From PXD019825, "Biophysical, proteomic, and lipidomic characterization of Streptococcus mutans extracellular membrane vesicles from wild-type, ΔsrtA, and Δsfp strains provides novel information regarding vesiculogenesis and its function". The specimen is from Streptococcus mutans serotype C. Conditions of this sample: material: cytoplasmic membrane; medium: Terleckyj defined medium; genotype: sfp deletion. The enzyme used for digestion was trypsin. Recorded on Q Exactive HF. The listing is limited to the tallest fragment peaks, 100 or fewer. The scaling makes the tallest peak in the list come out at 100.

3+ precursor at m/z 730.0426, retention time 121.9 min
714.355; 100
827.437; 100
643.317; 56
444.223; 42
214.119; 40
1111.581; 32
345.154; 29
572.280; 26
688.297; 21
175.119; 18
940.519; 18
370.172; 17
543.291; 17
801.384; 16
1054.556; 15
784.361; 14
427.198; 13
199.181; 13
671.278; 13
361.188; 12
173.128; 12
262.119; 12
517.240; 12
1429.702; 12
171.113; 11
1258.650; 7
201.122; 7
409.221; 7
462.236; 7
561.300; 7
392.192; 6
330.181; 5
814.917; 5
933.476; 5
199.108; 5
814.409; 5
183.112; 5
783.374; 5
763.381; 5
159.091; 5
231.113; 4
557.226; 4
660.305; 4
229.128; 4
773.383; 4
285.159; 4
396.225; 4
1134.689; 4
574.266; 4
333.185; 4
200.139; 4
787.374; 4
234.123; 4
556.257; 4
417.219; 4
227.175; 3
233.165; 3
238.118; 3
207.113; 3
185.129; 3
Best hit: VNFTVPTGNFGNILAAYYAR
Match confidence: confident, 99%
Monoisotopic mass: 2187.1113 Da; Precursor mass error: -2.4 ppm; Share of listed intensity explained: 77%; Backbone bonds with an ion: 15 of 19; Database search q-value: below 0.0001; Species: Streptococcus mutans; Precursor neutral mass: 2187.106 Da; Order not shown by the fragments: V1-N2, P6-T7, G8-N9, Y18-A19
Fragment matches:
714.355: y6
827.437: y7
643.317: y5
444.223: b4-H2O
214.119: b2
1111.581: y10
572.280: y4
175.119: y1
940.519: y8
370.172: int. PTGN
543.291: b5-H2O
1054.556: y9
199.181: int. IL-CO
361.188: b3
173.128: int. TV-CO
262.119: int. NF
517.240: int. PTGNF
1429.702: y13
171.113: int. PT-CO
1258.650: y11
201.122: int. TV
409.221: y3
462.236: b4
561.300: b5
392.192: y3-NH3
814.917: y15^2+i
199.108: int. PT
814.409: y15^2
183.112: int. TV-H2O
229.128: y2-NH3
234.123: int. NF-CO
227.175: int. IL
185.129: int. LA